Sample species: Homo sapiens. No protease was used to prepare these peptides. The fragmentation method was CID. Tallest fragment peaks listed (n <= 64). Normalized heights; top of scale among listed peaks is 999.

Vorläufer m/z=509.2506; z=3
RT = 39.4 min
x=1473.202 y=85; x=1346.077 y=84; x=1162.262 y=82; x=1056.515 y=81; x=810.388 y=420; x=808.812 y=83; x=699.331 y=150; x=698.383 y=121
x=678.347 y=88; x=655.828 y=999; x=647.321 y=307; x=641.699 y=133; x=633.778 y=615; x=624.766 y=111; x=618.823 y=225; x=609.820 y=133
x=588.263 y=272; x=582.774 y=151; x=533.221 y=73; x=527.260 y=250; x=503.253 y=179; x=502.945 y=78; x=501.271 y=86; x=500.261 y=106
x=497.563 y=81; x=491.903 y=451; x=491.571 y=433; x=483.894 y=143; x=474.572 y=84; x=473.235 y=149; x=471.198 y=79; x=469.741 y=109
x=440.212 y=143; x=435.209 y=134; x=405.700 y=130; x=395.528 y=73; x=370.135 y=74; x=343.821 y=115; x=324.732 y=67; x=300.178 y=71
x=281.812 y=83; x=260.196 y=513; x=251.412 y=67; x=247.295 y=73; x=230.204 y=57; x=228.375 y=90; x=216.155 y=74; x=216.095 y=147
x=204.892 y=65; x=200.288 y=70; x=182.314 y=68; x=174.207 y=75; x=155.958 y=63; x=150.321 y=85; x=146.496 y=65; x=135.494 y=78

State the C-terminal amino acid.
K (lysine).

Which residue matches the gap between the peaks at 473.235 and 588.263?
Spacing 115.028 -> aspartate (D), residue mass 115.027.

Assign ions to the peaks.
260.196 y2 +IK, 647.321 y5 +EEE, 810.388 y6 +Y, 405.700 y6(2+), 469.741 y7(2+) +K, 527.260 y8(2+) +D, 655.828 y10(2+) +KE, 216.095 b2 +SQ, 473.235 b4 +KE, 588.263 b5 +D, 440.212 b7(2+) +KY, 633.778 b10(2+) +EEE, 582.774 y9-18(2+), 699.331 b6-17, 624.766 b10-18(2+), 503.253 precursor-18(3+)

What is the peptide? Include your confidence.
SQKEDKYEEEIK (almost certain, 99%)

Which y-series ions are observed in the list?
y2, y5, y6, y7, y8 and y10.